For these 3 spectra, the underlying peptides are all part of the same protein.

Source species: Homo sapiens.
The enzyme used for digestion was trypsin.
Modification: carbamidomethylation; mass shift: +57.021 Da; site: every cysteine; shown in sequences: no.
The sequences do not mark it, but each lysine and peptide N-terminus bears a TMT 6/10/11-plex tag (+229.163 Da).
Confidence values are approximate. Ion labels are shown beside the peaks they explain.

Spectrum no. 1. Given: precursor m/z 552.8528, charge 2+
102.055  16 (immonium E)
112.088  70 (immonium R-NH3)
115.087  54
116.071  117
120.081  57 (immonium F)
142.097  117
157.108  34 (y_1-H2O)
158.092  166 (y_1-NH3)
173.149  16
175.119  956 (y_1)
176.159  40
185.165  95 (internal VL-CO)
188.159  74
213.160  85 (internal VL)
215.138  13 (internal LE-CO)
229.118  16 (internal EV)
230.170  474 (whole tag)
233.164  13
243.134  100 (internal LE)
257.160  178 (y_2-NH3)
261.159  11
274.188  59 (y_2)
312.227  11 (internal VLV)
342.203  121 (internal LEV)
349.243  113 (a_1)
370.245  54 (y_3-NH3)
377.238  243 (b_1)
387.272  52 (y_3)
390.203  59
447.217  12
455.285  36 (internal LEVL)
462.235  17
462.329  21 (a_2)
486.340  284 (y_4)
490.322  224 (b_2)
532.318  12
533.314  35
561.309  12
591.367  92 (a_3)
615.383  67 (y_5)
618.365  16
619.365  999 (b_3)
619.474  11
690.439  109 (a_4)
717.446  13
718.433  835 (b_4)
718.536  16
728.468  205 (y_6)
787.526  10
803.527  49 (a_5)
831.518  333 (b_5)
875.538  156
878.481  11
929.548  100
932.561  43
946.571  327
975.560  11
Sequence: FLEVLVR (prob. 99%)

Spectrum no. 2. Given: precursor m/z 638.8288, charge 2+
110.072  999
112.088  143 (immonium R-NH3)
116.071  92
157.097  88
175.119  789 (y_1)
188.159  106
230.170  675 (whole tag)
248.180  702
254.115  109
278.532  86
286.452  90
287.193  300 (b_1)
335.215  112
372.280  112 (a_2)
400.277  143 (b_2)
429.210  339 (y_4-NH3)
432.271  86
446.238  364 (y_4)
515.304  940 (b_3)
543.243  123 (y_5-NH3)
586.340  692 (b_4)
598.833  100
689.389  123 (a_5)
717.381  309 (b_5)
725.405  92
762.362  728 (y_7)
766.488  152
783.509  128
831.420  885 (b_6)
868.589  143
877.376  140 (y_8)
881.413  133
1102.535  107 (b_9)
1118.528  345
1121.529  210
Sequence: GIDAMNPSSR (prob. 99%)

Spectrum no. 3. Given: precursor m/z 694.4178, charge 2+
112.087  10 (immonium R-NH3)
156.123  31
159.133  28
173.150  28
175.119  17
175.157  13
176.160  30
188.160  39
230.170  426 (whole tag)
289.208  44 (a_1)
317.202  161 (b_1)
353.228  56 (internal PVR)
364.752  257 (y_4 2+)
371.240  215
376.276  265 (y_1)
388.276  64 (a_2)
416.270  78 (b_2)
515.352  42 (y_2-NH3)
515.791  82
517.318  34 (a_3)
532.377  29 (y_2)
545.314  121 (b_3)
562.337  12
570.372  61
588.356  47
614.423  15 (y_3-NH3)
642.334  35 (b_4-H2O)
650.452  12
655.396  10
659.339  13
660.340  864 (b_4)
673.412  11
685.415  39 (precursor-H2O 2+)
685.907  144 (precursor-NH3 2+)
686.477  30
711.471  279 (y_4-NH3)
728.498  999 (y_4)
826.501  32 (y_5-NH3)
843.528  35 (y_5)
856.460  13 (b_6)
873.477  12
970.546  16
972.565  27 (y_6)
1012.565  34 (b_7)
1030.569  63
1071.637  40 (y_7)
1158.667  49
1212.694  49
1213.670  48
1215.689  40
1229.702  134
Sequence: SVEDPVRK (prob. 99%)

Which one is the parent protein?
Eukaryotic translation initiation factor 3 subunit J (EIF3J, O75822).

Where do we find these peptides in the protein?
SVEDPVRK (20-27), GIDAMNPSSR (144-153), FLEVLVR (179-185).

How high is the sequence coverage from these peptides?
Of the 258 residues in the protein, the peptides cover 25, or 10%.